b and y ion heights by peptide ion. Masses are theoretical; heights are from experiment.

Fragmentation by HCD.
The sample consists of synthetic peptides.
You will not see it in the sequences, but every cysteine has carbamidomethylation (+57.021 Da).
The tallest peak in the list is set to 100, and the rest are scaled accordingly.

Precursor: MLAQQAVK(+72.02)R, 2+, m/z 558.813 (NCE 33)
175.119,18 y1
245.132,44 b2
316.169,13 b3
337.203,2 y5^2
375.235,17 y2
401.233,2 y6^2
444.228,3 b4
474.303,16 y3
493.293,1 y8^2
545.341,44 y4
673.399,59 y5
801.458,41 y6
872.495,100 y7
985.579,14 y8

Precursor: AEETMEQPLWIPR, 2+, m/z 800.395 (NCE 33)
175.119,36 y1
201.087,24 b2
272.172,47 y2
330.130,6 b3
385.256,30 y3
431.177,9 b4
571.335,8 y4
684.419,5 y5
691.260,3 b6
781.472,100 y6
909.531,28 y7
1038.573,44 y8
1169.614,22 y9
1270.661,18 y10
1399.704,9 y11

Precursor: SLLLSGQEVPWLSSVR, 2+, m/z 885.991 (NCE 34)
175.119,45 y1
201.123,72 b2
314.207,54 b3
427.292,9 b4
448.251,15 y4
828.446,8 b8
844.468,100 y7
943.536,39 y8
1072.579,23 y9
1200.637,12 y10
1257.659,38 y11
1344.691,72 y12
1457.775,18 y13

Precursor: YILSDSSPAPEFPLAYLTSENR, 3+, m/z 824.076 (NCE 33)
175.119,50 y1
277.155,43 b2
289.162,17 y2
390.239,8 b3
477.238,10 y8^2
505.237,16 y4
606.284,39 y5
719.368,45 y6
720.362,20 y12^2
882.432,68 y7
934.452,21 b9
953.469,62 y8
1066.553,25 y9
1160.547,18 b11
1163.605,100 y10
1307.615,13 b12
1536.769,11 y13

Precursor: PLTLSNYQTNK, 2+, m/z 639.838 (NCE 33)
147.113,100 y1
211.144,35 b2
261.156,7 y2
312.192,18 b3
362.203,15 y3
425.276,7 b4
490.262,14 y4
767.368,8 y6
854.400,26 y7
1068.532,48 y9
1181.616,11 y10

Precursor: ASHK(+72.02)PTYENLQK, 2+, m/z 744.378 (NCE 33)
147.113,17 y1
159.076,1 b2
275.171,12 y2
296.135,54 b3
388.255,10 y3
493.733,3 b8^2
496.251,45 b4
502.298,14 y4
550.754,4 b9^2
593.304,2 b5
596.814,2 y9^2
631.341,5 y5
665.344,8 y10^2
694.352,2 b6
708.859,5 y11^2
794.404,7 y6
857.415,4 b7
895.452,6 y7
986.458,5 b8
992.505,100 y8
1100.501,10 b9
1192.621,16 y9
1213.585,6 b10